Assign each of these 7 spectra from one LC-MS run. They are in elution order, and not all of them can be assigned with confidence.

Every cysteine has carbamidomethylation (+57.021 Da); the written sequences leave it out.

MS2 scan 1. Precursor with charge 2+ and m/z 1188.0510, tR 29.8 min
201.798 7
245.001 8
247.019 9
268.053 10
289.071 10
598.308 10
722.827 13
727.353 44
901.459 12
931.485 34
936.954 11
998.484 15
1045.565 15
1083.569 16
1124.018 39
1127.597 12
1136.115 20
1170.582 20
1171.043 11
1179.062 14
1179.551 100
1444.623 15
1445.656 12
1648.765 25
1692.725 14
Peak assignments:
y9 931.485
y15 1648.765
b6 727.353
b8 +RD 998.484
b12 1444.623
b12(2+) 722.827
parent-H2O(2+) 1179.062
parent-NH3(2+) 1179.551
Sequence: RQAQQDRDEMADEVANGNLSK, probability 0.60

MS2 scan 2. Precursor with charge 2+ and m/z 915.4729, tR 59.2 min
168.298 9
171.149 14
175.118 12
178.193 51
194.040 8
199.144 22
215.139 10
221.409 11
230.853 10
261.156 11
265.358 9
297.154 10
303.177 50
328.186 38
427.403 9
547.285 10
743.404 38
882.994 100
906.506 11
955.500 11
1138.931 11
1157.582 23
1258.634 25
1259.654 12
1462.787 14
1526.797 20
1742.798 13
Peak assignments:
y2 +NK 261.156
y5 +TNA 547.285
y7 +PV 743.404
y12 1157.582
y13 +T 1258.634
b2 +VV 199.144
b3 +E 328.186
a2 171.149
Sequence: VVELMTGGAQTPVTNANK, probability 0.90
Molecular formula: C77H132N22O27S; Precursor error: -2.2 ppm

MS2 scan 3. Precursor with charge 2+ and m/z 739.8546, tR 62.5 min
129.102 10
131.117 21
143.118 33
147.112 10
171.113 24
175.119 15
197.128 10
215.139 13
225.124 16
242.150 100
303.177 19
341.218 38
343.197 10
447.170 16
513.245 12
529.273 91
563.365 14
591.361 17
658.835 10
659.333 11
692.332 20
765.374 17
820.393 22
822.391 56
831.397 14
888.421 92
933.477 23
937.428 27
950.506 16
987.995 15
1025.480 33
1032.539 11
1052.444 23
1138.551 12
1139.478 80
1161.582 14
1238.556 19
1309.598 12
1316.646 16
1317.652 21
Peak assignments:
y1 +R 175.119
y3 +AG 303.177
y8 692.332
y9 +Q 820.393
y10 +I 933.477
y11 +V 1032.539
y12 +E 1161.582
b3 +WME 447.170
Sequence: WMEVIQGASSSAGR, probability 0.90
Molecular formula: C62H99N19O21S; Precursor error: -2.5 ppm

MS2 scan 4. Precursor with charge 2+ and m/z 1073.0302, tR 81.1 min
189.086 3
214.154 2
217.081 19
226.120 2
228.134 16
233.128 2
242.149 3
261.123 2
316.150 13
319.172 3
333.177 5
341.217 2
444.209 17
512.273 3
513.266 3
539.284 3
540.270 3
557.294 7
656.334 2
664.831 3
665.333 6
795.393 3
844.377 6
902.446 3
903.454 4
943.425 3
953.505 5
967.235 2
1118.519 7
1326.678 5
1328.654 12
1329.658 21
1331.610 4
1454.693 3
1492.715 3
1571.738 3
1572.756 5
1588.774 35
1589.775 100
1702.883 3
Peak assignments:
y3 +SGR 319.172
y8 902.446
y10 +SE 1118.519
y12 +PL 1328.654
y12(2+) 664.831
y14 +PY 1588.774
b2 +SE 217.081
b3 +V 316.150
b4 +Q 444.209
b5 +I 557.294
y14-NH3 1571.738
b5-H2O 539.284
b5-NH3 540.270
b13-NH3 1454.693
a2 189.086
int. VQI 341.217
y8 iso1 903.454
Sequence: SEVQIPYPLSENNQVQSGR, probability 0.90
Molecular formula: C91H145N27O33; Precursor error: -1.8 ppm

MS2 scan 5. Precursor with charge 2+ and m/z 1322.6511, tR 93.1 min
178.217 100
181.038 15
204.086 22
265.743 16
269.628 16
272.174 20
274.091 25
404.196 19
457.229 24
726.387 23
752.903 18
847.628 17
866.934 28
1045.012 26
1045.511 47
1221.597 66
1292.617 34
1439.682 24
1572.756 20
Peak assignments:
y2 +PR 272.174
y11 1221.597
y12 +A 1292.617
y13 +F 1439.682
y16(2+) +PPV 866.934
y20(2+) 1045.012
b4 457.229
y20(2+) iso1 1045.511
Sequence: LDLDVPDSGPPVFAPSNHVSEAQPR, probability 0.90
Molecular formula: C116H178N32O39; Precursor error: -2.0 ppm

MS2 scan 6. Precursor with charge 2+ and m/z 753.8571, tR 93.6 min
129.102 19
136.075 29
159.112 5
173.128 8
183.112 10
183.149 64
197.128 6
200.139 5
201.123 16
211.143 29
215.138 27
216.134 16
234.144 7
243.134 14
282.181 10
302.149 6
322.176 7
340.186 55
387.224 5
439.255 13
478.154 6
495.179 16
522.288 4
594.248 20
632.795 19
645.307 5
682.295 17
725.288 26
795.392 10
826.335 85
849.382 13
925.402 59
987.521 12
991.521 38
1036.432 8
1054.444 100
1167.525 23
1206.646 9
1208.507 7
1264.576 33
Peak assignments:
y3 +CCR 495.179
y4 +V 594.248
y5 +M 725.288
y6 +T 826.335
y7 +V 925.402
y8 +E 1054.444
y9 +I 1167.525
y10 +P 1264.576
y10(2+) 632.795
b2 +EL 243.134
b3 +P 340.186
y3-NH3 478.154
y8-H2O 1036.432
b3-H2O 322.176
a2 215.138
int. VT-CO 173.128
int. VT-H2O 183.112
int. LP-CO 183.149
int. VT 201.123
int. LP 211.143
int. PIEV 439.255
Sequence: ELPIEVTMVCCR, probability 0.99
Molecular formula: C62H107N17O20S3; Precursor error: -2.9 ppm

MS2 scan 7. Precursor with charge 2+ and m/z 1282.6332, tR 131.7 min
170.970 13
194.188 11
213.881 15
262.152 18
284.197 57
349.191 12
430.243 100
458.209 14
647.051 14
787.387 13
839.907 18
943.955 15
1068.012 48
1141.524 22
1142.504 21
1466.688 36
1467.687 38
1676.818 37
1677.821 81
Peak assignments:
y2 +SR 262.152
y4 +PA 430.243
y10 1141.524
y13 +PVE 1466.688
y15 +PL 1676.818
b3 +GLL 284.197
b19(2+) 1068.012
int. PVCT 458.209
y13 iso1 1467.687
Sequence: GLLFPVCTPLPVEGELCHDPASR, probability 0.90
Molecular formula: C113H178N30O34S2; Precursor error: -1.7 ppm

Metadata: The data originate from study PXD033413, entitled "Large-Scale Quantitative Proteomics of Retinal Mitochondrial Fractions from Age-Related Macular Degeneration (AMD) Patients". This sample is of Homo sapiens origin. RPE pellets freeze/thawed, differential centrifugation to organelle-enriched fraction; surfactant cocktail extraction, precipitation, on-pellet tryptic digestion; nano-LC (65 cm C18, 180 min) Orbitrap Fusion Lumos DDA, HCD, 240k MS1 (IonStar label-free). Experimental condition: material: retinal pigment epithelium, organelle-enriched fraction; clinical group: early AMD (Minnesota Grading System stage 2). The peptides come from proteins digested with trypsin. Instrument: Orbitrap Fusion Lumos.